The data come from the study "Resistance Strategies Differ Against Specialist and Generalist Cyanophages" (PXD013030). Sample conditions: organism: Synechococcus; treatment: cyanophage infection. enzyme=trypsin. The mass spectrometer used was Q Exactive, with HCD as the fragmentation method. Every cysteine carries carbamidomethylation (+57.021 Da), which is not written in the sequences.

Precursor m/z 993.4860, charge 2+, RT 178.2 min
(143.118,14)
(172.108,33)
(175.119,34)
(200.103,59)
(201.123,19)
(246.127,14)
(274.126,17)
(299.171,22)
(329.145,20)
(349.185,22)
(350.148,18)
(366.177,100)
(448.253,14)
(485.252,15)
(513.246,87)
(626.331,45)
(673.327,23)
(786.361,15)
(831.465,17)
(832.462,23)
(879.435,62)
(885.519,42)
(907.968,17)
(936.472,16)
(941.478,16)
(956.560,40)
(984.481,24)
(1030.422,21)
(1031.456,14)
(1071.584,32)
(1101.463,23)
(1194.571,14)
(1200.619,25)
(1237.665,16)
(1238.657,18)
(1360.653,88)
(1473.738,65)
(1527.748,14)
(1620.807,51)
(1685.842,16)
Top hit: DLHFICEDAPLQVVSSR [90%]
Mods: only the fixed ones
Calculated monoisotopic mass: 1984.9677 Da
Explained intensity: 67%
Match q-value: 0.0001
Stretches of unproven order: D1-L2, P10-V13
Labelled peaks: 175.12 [y1]; 349.19 [y3]; 448.25 [y4]; 885.52 [y8]; 956.56 [y9]; 1071.58 [y10]; 1200.62 [y11]; 1360.65 [y12]; 1473.74 [y13]; 1620.81 [y14]; 879.44 [y15++]; 366.18 [b3]; 513.25 [b4]; 626.33 [b5]; 786.36 [b6]; 1030.42 [b8]; 1101.46 [b9]; 201.12 [a2]; 485.25 [a4]; 984.48 [precursor-H2O++]